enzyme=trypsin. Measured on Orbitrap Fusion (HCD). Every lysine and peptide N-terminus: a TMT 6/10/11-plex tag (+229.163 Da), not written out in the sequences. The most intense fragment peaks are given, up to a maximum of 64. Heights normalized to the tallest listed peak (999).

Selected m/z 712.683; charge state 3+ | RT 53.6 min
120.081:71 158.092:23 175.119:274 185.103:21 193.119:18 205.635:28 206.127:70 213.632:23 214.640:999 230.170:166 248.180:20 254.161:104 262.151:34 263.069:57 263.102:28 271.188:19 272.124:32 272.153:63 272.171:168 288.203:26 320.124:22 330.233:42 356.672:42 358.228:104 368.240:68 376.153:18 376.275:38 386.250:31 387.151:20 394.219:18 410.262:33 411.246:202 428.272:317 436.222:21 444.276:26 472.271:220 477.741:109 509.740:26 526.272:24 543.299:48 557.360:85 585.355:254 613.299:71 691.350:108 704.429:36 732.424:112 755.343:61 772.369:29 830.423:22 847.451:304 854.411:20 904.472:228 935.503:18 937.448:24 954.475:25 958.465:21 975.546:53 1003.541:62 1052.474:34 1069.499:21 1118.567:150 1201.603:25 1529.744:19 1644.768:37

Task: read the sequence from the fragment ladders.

Neutral mass 2135.027 Da (precursor m/z 712.683, 3+).

y series, C-terminal end first, starting from the mass of water plus a proton (19.018):
y1 175.119: +156.101 = R
y3 428.272: +253.153 = a gap that could be P + R
y4 543.299: +115.027 = D
y6 772.369: +229.070 = a gap that could be D + N
From the final y ion to the full peptide (MH+): 1363.67 = a gap of unknown composition

b series, N-terminal end first, starting from the mass of a proton (1.007):
b1 358.228: +357.221 = Q with the terminal +229.16
b2 472.271: +114.043 = N
b3 585.355: +113.084 = L/I
b4 732.424: +147.069 = F
b5 847.451: +115.027 = D
b6 904.472: +57.021 = G
b7 1003.541: +99.069 = V
b8 1118.567: +115.026 = D

The complement of y 772.369 lies 246.11 from b 1118.567: a gap that could be M(+15.99) + V

That gives QNLFDGVD(246.11 Da)(229.070 Da)D(253.153 Da)R; these steps do not settle the rest. I and L are not distinguished.

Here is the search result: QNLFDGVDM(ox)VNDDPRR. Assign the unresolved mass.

M(ox)V accounts for the 246.11 gap (calc. 246.104).
ND accounts for the 229.070 gap (calc. 229.070).
PR accounts for the 253.153 gap (calc. 253.154).
Calculated mass 2135.027 Da; observed 2135.027 Da.

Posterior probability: 0.99
Peak assignments: [(120.08, "F immonium"), (158.09, "y1-17"), (175.12, "y1"), (206.13, "y3-17^2"), (214.64, "y3^2"), (230.17, "whole tag"), (254.16, "int PR"), (263.07, "int DM(ox)"), (263.10, "int FD"), (272.12, "int DGV"), (272.15, "y4^2"), (320.12, "int FDG"), (330.23, "a1"), (358.23, "b1"), (387.15, "int DGVD"), (410.26, "y3-18"), (411.25, "y3-17"), (428.27, "y3"), (436.22, "y7^2"), (444.28, "a2"), (472.27, "b2"), (477.74, "y8-64^2"), (509.74, "y8^2"), (526.27, "y4-17"), (543.30, "y4"), (557.36, "a3"), (585.36, "b3"), (691.35, "precursor-64^3"), (704.43, "a4"), (732.42, "b4"), (755.34, "y6-17"), (772.37, "y6"), (830.42, "b5-17"), (847.45, "b5"), (854.41, "y7-17"), (904.47, "b6"), (954.48, "y8-64"), (975.55, "a7"), (1003.54, "b7"), (1069.50, "y9-64"), (1118.57, "b8"), (1201.60, "b9-64"), (1529.74, "b12-64"), (1644.77, "b13-64")]